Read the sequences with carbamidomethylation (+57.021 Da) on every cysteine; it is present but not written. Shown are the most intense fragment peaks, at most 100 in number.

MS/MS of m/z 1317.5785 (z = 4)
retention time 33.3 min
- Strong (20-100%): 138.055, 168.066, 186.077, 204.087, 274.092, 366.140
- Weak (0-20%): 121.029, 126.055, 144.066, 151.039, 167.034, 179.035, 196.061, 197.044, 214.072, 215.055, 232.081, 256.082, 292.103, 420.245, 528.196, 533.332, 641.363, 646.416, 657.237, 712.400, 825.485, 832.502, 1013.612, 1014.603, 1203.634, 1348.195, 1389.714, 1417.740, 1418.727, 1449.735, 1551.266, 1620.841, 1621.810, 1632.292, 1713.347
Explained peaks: 420.245 -> y4, 533.332 -> y5, 646.416 -> y6, 832.502 -> y7, 1203.634 -> y10, 138.055 -> HexNAc fragment, 144.066 -> HexNAc fragment, 168.066 -> HexNAc-2H2O, 186.077 -> HexNAc-H2O, 204.087 -> HexNAc, 274.092 -> NeuAc-H2O, 292.103 -> NeuAc, 366.140 -> HexHexNAc, 528.196 -> Hex2HexNAc, 657.237 -> HexHexNAcNeuAc, 1348.195 -> Y0++, 1449.735 -> Y1++, 1551.266 -> Y2++, 1632.292 -> Y3++, 1713.347 -> Y4++
Sequence: M[+15.9949]VSHHN[+2569.9046]LTTGATLINEQWLLTTAK as its M+2 isotope
How sure: 90%
Formula: C216H350N40O108S | Share of listed intensity explained: 86% | Backbone bonds with an ion: 5 of 23 | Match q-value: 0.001 | Observed mass: 5266.285 Da (M+2 peak) | Residues the ladder does not order: M1-I14, N15-Q17, T21-K24

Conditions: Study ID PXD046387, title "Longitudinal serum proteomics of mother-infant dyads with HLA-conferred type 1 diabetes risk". The sample under study is from Homo sapiens. Recorded for this sample: material: serum; clinical group: HLA-conferred type 1 diabetes risk. Digestion enzyme: trypsin. Run on Q Exactive HF, fragmented with HCD.